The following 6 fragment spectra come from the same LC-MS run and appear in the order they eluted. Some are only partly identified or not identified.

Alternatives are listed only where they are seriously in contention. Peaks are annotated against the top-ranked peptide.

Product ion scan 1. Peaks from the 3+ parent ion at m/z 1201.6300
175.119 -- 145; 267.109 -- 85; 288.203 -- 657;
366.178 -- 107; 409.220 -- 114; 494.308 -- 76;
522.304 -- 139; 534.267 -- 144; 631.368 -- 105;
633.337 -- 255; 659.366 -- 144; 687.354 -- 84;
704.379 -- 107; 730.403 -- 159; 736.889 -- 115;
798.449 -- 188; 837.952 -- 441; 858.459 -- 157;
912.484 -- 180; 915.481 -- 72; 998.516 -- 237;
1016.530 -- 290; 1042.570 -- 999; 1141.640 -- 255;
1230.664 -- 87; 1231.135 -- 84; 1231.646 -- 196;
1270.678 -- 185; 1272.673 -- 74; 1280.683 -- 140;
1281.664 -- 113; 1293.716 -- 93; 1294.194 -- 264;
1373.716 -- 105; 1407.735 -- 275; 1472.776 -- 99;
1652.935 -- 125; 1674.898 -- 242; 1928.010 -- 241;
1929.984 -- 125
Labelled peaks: y9 1042.570; y2 288.203; y15 2+ 837.952; b10 1016.530; y12 1407.735; int PAVHEV 633.337; y10 1141.640; y15 1674.898; b18 1928.010; b10-H2O 998.516; b23 2+ M+1 1231.646; y7 798.449; y11 1270.678; b7 730.403; b8 858.459; y1 175.119; int PAVHE 534.267; b6 659.366; b24 2+ 1280.683; b5 522.304; b14 2+ 736.889; b4 409.220; int VHE 366.178; y12 2+ 704.379; a6 631.368; b14 1472.776; int HE 267.109; b23 2+ 1231.135; b13 2+ 687.354; a5 494.308; b9 915.481
Possible sequences: {"LTGHLHAQGTPPYVINLDPAVHEVPFPANIDIR isolated at M+1": "80%", "LTGHLHAQGTPPYVIN[Deamidated]LDPAVHEVPFPANIDIR": "10%"}
A deamidated peptide is hard to tell from a heavier isotope of the unmodified one.
Species: Homo sapiens

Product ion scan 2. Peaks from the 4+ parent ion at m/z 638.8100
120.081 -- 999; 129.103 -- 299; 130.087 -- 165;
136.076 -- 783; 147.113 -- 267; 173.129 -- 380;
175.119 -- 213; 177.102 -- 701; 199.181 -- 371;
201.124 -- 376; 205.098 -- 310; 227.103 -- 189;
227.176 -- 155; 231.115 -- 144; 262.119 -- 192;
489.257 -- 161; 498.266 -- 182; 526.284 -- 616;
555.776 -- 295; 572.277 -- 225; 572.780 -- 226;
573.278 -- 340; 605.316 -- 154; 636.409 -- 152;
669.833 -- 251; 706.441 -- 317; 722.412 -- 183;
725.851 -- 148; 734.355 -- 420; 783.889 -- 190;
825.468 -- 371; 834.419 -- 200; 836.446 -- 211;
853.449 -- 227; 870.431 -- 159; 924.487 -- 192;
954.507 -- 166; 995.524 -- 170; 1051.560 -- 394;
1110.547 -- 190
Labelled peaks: immonium F 120.081; immonium Y 136.076; int FG-CO 177.102; y13 2+ 734.355; int VT-CO 173.129; int VT 201.124; int FG 205.098; y1-H2O 129.103; y10 2+ 555.776; y1 147.113; y12 2+ 669.833; y7 853.449; y15 2+ 834.419; y8 924.487; y10 1110.547; y14 2+ 783.889; y6 722.412; y9 2+ 498.266; y9 995.524; y1-NH3 130.087; y11 2+ 605.316; y13-NH3 2+ 725.851
Possible sequences: {"[Acetyl]-GFGFVTYATVEEVDAAMNARPHK": "99%"}
Modifications: acetylation on the N-terminus

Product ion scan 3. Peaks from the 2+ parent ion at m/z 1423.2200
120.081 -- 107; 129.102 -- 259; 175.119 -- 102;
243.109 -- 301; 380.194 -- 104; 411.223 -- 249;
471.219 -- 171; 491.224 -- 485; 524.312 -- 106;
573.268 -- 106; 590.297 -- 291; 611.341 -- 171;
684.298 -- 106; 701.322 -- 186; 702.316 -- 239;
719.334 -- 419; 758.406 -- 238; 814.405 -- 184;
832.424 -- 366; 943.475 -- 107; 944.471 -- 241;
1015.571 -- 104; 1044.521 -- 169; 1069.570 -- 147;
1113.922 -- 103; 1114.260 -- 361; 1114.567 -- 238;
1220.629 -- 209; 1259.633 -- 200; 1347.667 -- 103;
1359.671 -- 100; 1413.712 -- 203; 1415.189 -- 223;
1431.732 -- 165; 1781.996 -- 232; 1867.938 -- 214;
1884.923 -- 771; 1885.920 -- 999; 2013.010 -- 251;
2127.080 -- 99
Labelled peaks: y16 M+1 1885.920; y16 1884.923; b4 491.224; b6 719.334; b7 832.424; int NQ 243.109; b5 590.297; y1-H2O 129.102; y17 2013.010; y3 411.223; y8 944.471; b6-NH3 702.316; y6 758.406; y10 1220.629; precursor-H2O 2+ 1413.712; b22-NH3 2+ 1259.633; b6-H2O 701.322; b7-H2O 814.405; y5 611.341; int NQVE 471.219; immonium F 120.081; b8-NH3 943.475; y4 524.312; b5-NH3 573.268
Possible sequences: {"TFNQVEIKPEMIGHYLGEFSITYK isolated at M+1": "90%"}
Modifications: none
Species: Homo sapiens

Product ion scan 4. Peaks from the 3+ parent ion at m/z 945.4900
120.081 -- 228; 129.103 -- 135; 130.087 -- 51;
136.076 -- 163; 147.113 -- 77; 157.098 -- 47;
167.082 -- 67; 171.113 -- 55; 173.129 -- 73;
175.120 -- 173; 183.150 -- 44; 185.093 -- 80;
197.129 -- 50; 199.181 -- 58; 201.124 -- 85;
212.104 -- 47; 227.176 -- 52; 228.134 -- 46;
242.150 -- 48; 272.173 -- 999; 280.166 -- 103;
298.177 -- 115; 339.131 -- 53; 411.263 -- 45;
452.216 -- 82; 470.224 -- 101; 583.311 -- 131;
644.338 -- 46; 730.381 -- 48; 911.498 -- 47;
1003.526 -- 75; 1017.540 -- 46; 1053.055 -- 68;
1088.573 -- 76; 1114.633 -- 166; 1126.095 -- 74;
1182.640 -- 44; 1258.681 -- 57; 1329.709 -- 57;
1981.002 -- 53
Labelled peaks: y2 272.173; immonium F 120.081; y1 175.120; y10 1114.633; b6 583.311; int PSL 298.177; int PSL-H2O 280.166; b5 470.224; int SL 201.124; b5-H2O 452.216; int PS 185.093; y18 2+ 1003.526; int SL-CO 173.129; y19 2+ 1053.055; int PS-H2O 167.082; int LL-CO 199.181; int LG 171.113; b4-H2O 339.131; int LL 227.176; b7 730.381; int PS-CO 157.098; y6 644.338; int PSLL 411.263
Possible sequences: {"GDPSLLFVNAGMN[Deamidated]QFKPIFLGTVDPR": "25%", "GDPSLLFVN[Deamidated]AGMNQFKPIFLGTVDPR": "25%", "GDPSLLFVNAGMNQFKPIFLGTVDPR isolated at M+1": "20%", "GDPSLLFVNAGMNQ[Deamidated]FKPIFLGTVDPR": "15%"}
Species: Homo sapiens

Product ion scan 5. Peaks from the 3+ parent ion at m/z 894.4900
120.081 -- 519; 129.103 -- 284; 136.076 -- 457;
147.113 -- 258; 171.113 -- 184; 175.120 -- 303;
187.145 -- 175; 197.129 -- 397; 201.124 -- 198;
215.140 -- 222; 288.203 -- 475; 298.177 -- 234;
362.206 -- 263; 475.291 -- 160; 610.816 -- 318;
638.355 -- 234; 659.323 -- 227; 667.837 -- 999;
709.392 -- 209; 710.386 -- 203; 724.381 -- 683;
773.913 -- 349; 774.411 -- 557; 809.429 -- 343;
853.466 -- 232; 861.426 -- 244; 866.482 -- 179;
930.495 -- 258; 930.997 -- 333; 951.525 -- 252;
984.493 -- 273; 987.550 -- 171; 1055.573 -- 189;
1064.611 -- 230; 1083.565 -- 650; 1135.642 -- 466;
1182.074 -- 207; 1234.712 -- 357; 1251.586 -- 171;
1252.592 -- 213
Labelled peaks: b11 2+ 667.837; b12 2+ 724.381; b9 1083.565; b13 2+ M+1 774.411; y10 1135.642; immonium Y 136.076; int PV 197.129; y11 1234.712; b13 2+ 773.913; b14 2+ 809.429; b16 2+ M+1 930.997; b10 2+ 610.816; y1-H2O 129.103; b8 984.493; y3 362.206; y1 147.113; b16 2+ 930.495; y8 951.525; int PVT 298.177; y5 638.355; b7 853.466; y9 1064.611; b11-NH3 2+ 659.323; y6 709.392; int VT 201.124; a9 1055.573; int VA 171.113; y4 475.291
Possible sequences: {"[Carbamyl]-RLPVTNEMVHNLVAIELAYINTK": "99%"}
Modifications: carbamylation on the N-terminus
Species: Homo sapiens

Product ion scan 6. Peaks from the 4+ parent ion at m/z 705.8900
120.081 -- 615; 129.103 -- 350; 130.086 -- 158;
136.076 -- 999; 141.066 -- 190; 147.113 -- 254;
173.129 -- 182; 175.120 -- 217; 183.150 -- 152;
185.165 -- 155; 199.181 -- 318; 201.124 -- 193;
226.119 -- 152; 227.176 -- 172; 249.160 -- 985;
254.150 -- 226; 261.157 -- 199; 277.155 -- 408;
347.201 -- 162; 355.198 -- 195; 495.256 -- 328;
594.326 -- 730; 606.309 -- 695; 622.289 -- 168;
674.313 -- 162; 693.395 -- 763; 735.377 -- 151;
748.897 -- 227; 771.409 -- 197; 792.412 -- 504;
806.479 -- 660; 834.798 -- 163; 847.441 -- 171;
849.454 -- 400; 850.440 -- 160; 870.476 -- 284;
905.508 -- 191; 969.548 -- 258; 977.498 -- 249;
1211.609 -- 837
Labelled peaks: immonium Y 136.076; y10 1211.609; int PPATQV 594.326; y10 2+ 606.309; y14 2+ 792.412; y1-H2O 129.103; b4-H2O 495.256; y1 147.113; y8 977.498; y13 2+ 748.897; y2 261.157; y16 2+ 905.508; y5 622.289; y23 3+ 834.798; y1-NH3 130.086; y6 735.377
Possible sequences: {"[Acetyl]-YLPPATQVVLISATLPHEILEMTNK": "90%"}
Modifications: acetylation on the N-terminus
Species: Homo sapiens

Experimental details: Derived from Homo sapiens. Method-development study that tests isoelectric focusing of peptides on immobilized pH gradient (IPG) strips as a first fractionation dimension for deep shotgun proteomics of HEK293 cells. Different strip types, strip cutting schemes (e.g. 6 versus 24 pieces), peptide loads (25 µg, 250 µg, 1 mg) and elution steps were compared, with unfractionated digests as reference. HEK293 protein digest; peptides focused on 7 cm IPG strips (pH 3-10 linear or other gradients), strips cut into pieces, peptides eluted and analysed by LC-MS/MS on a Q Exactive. Peptides were generated by digestion with trypsin. Dissociation method: HCD.